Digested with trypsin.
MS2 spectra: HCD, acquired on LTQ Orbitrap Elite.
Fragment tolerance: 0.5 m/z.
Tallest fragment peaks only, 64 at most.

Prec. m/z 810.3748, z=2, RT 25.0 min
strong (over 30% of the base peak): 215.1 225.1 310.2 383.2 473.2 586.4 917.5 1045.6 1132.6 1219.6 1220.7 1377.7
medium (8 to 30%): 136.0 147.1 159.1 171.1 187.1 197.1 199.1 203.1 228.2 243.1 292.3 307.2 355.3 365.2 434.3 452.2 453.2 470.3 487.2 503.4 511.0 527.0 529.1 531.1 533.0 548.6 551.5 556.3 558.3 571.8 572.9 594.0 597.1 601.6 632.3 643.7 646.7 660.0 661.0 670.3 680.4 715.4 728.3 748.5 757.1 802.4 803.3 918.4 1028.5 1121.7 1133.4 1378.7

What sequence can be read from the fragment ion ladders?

Neutral precursor mass: 1618.735 Da, from m/z 810.3748 at charge 2+.

y series, reading in from the C-terminus, initial value water plus a proton (19.018):
y1 147.1: +128.1 = K/Q
y2 310.2: +163.1 = Y
y3 473.2: +163.0 = Y
y4 586.4: +113.2 = L/I
y5 715.4: +129.0 = E
y6 802.4: +87.0 = S
y7 917.5: +115.1 = D
y8 1045.6: +128.1 = K/Q
y9 1132.6: +87.0 = S
y10 1219.6: +87.0 = S
y12 1377.7: +158.1 = a gap that fits A + S, or G + T (order open)
Delta mass, final y ion to intact peptide (MH+): 242.0 = a gap that fits E + L/I, or K/Q + N (order open)

What the steps support is <242.0><158.1>SS(K/Q)DSELYY(K/Q); they leave the rest open. Read L as L or I.

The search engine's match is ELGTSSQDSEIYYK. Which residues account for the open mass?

Gap 242.0 -> EL (242.127)
Gap 158.1 -> GT (158.069)
The whole peptide comes to 1618.736 Da, against 1618.735 measured.

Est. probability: 0.99
Peak annotations:
147.1 → y1
310.2 → y2
473.2 → y3
586.4 → y4
715.4 → y5
802.4 → y6
917.5 → y7
1045.6 → y8
1132.6 → y9
1219.6 → y10
1377.7 → y12
243.1 → b2
292.3 → y2-H2O
1028.5 → y8-NH3
225.1 → b2-H2O
383.2 → b4-H2O
470.3 → b5-H2O
215.1 → a2
136.0 → imm. Y
803.3 → y6 isotope
918.4 → y7 isotope
1133.4 → y9 isotope
1220.7 → y10 isotope
1378.7 → y12 isotope